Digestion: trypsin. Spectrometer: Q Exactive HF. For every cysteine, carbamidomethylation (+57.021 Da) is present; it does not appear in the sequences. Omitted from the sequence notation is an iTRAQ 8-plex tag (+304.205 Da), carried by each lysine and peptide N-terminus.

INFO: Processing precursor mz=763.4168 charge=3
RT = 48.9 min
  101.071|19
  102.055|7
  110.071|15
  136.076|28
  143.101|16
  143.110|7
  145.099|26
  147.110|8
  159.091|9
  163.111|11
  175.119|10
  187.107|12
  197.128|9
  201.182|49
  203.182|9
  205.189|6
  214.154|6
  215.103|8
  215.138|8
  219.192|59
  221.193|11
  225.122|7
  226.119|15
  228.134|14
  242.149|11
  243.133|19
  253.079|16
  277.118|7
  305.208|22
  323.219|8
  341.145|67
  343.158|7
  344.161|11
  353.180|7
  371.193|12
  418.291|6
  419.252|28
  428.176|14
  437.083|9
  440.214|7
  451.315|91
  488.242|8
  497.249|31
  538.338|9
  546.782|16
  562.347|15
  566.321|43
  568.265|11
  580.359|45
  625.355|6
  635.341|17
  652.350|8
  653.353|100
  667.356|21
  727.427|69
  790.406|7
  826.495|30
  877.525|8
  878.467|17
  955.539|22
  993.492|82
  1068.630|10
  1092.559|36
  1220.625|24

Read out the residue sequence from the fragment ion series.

Precursor at m/z 763.4168 and 3+, hence neutral mass 2287.229 Da.

y series, C-terminal end first, starting from the mass of water plus a proton (19.018):
y1 451.315: +432.297 = K(+304.21)
y2 580.359: +129.044 = E
y3 727.427: +147.068 = F
y4 826.495: +99.068 = V
y5 955.539: +129.044 = E
y6 1068.630: +113.091 = L/I
From the end of the y ladder to the whole peptide (MH+): 1219.61 = residues left unassigned

b series | from N-terminus | start H+ (1.007):
b1 419.252: +418.245 = N with the terminal +304.21
b2 566.321: +147.069 = F
b3 653.353: +87.032 = S
b5 878.467: +225.114 = a gap, perhaps P + Q
b6 993.492: +115.025 = D
b7 1092.559: +99.067 = V
b8 1220.625: +128.066 = Q

Together the steps give NFS[225.114 Da]DVQLEVFEK, with each open stretch written as its mass. L stands for leucine or isoleucine, which have the same mass.

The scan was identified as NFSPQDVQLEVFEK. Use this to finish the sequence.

The gap of 225.114 is PQ, calculated 225.111.
Total: 2287.231 Da calculated, 2287.229 Da from the precursor.

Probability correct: 99%
Explained peaks:
653.353: b_3
451.315: y_1
993.492: b_6
727.427: y_3
341.145: internal PQD
580.359: y_2
566.321: b_2
1092.559: b_7
826.495: y_4
419.252: b_1
1220.625: b_8
955.539: y_5
101.071: imm. Q
243.133: internal LE
635.341: b_3-H2O
878.467: b_5
226.119: internal PQ
562.347: y_2-H2O
428.176: internal SPQD
228.134: internal VQ
187.107: internal DV-CO
371.193: internal QLE
242.149: internal QL
1068.630: y_6
215.103: internal DV
215.138: internal LE-CO
102.055: imm. E
440.214: internal PQDV
225.122: internal LE-H2O
343.158: internal QDV
353.180: internal QLE-H2O
277.118: internal FE
625.355: a_3
214.154: internal QL-CO